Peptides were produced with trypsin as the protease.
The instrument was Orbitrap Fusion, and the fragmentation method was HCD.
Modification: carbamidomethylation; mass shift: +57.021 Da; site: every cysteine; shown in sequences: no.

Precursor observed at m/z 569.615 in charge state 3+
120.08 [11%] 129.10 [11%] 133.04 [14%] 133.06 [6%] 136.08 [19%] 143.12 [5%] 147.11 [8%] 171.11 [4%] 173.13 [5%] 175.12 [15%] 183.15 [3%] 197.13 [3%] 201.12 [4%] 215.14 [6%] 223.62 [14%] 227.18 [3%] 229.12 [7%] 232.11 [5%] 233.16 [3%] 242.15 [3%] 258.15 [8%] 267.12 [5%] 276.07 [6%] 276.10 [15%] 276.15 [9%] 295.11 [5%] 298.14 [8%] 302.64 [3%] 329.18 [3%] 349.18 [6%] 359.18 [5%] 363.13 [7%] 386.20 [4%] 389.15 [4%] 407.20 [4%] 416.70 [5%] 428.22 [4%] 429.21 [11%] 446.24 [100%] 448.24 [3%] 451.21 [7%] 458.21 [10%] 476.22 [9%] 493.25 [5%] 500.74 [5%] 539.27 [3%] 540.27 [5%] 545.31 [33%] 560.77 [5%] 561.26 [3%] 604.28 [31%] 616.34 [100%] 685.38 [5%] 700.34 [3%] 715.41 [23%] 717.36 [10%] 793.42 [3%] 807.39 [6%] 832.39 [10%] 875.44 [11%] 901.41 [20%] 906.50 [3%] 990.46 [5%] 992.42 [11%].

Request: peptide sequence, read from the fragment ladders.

The precursor, m/z 569.615 with charge state 3+, has neutral mass 1705.823 Da.

Start at 19.018 (water plus a proton) and follow the y series from the C-terminus:
y1 175.12: +156.10 = R
y3 349.18: +174.06 = maybe S + S
y4 446.24: +97.06 = P
y5 545.31: +99.07 = V
y6 616.34: +71.03 = A
y7 715.41: +99.07 = V
y8 875.44: +160.03 = C(+57.02)
y9 990.46: +115.02 = D
Difference between MH+ and the last y ion: 716.37 = an open gap

b ladder, starting at 1.007 for a proton, read from the N-terminus:
b2 276.10: +275.09 = a mass that would fit M(+15.99) + Q
b3 363.13: +87.03 = S
b4 476.22: +113.09 = L/I
b5 604.28: +128.06 = Q
b6 717.36: +113.08 = L/I
b7 832.39: +115.03 = D
b8 992.42: +160.03 = C(+57.02)

These singly charged ions give only part of the sequence: <gap 275.09>SLQLDCVAVP<gap 174.06>R. I and L are not distinguished.

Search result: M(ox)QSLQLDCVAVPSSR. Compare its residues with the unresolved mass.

275.09 = M(ox)Q (calculated 275.094)
174.06 = SS (calculated 174.064)
Peptide mass: 1705.813 Da (calculated).

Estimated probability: 99%
Peak assignments:
| m/z | ion |
|---|---|
| 616.34 | y6 |
| 446.24 | y4 |
| 545.31 | y5 |
| 604.28 | b5 |
| 715.41 | y7 |
| 276.10 | b2 |
| 175.12 | y1 |
| 223.62 | y4++ |
| 133.04 | immonium C(cam) |
| 992.42 | b8 |
| 429.21 | y4-NH3 |
| 875.44 | y8 |
| 832.39 | b7 |
| 717.36 | b6 |
| 458.21 | b4-H2O |
| 476.22 | b4 |
| 229.12 | LD internal |
| 363.13 | b3 |
| 276.07 | DC internal |
| 349.18 | y3 |
| 143.12 | VA-CO internal |
| 173.13 | SL-CO internal |
| 990.46 | y9 |
| 171.11 | VA internal |
| 389.15 | LDC internal |
| 201.12 | SL internal |
| 428.22 | y4-H2O |
| 197.13 | VP internal |
| 329.18 | QSL internal |
| 242.15 | LQ internal |
| 700.34 | b6-NH3 |